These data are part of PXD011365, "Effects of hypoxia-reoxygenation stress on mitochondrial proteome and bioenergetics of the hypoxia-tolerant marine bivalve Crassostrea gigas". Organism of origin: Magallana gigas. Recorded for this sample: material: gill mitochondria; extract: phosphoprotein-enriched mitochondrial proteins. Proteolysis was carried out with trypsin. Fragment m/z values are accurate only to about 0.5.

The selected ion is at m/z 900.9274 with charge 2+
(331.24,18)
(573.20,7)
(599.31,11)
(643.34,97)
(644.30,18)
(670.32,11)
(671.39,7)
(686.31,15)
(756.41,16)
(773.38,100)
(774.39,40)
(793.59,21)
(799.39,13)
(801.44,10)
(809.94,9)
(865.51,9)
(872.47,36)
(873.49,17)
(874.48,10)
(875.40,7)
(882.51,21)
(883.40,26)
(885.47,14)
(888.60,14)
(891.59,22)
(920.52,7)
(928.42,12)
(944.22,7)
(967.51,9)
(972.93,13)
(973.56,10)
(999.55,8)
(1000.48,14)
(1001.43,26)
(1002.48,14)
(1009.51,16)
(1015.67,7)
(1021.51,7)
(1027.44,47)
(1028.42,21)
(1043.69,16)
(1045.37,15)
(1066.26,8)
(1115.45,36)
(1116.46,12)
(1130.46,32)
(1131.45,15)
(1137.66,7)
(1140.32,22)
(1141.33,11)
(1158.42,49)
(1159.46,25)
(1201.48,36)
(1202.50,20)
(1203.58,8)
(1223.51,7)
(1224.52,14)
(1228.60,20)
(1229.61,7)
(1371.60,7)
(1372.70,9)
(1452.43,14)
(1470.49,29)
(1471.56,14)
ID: DQTDLLDDELPSQPSK (prob. 99%)
Molecular formula: C75H121N19O32 | Theoretical neutral mass: 1799.8425 Da | Mass error: -1.3 ppm | Share of listed intensity explained: 48% | Backbone bonds with an ion: 7 of 15 | Observed mass: 1799.840 Da
Assignments:
331.24 → y(3)
643.34 → y(6)
756.41 → y(7)
885.47 → y(8)
1000.48 → y(9)
1115.45 → y(10)
1228.60 → y(11)
573.20 → b(5)
686.31 → b(6)
801.44 → b(7)
1045.37 → b(9)
1158.42 → b(10)
1470.49 → b(13)
1027.44 → b(9)-H2O
773.38 → a(7)
644.30 → y(6) M+1
1028.42 → b(9)-H2O M+1
1116.46 → y(10) M+1
1159.46 → b(10) M+1
1229.61 → y(11) M+1
1471.56 → b(13) M+1